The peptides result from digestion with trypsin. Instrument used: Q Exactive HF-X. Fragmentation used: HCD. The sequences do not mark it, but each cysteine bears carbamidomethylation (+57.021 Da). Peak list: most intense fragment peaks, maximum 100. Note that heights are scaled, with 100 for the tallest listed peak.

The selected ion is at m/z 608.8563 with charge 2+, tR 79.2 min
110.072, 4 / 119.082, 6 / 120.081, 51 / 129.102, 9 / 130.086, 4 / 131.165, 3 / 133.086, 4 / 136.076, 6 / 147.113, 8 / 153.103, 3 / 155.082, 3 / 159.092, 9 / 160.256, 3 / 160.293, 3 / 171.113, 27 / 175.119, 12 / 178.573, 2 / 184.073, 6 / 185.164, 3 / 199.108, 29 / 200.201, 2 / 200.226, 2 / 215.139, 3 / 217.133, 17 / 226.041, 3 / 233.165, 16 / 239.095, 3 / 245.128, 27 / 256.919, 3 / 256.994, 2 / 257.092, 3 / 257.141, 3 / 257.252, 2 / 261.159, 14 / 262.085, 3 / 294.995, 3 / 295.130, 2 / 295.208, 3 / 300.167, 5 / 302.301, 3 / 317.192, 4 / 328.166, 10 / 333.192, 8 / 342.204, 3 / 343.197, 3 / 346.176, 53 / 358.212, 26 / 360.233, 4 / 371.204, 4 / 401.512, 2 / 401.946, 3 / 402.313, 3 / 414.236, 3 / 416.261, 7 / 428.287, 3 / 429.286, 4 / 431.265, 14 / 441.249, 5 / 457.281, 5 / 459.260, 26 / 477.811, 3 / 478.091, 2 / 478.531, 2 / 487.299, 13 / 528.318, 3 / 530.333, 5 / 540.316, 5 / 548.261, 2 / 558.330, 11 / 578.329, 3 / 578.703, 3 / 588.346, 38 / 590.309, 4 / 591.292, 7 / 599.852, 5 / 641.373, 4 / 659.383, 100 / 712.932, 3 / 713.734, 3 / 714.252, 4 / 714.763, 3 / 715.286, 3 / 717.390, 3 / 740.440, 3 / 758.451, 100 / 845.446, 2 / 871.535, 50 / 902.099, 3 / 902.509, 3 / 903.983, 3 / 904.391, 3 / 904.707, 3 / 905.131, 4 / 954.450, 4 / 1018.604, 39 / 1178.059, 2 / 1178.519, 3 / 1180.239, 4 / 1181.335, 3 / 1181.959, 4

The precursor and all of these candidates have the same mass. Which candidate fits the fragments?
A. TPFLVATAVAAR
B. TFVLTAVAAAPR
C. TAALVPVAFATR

(A)
Tally of matched b and y ions: 13 for A, 2 for B and 3 for C.

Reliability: firm, 99%
Matched peaks: 120.08 immonium F | 171.11 a2 | 175.12 y1 | 199.11 b2 | 217.13 internal-PF-CO | 233.17 internal-FL-CO | 245.13 internal-PF | 261.16 internal-FL | 300.17 y3-NH3 | 317.19 y3 | 328.17 b3-H2O | 343.20 internal-VATA | 346.18 b3 | 358.21 internal-PFL | 416.26 y4 | 431.27 a4 | 441.25 b4-H2O | 457.28 internal-PFLV | 459.26 b4 | 487.30 y5 | 528.32 internal-PFLVA | 530.33 a5 | 540.32 b5-H2O | 558.33 b5 | 588.35 y6 | 599.85 p-H2O++ | 641.37 y7-H2O | 659.38 y7 | 740.44 y8-H2O | 758.45 y8 | 871.54 y9 | 1018.60 y10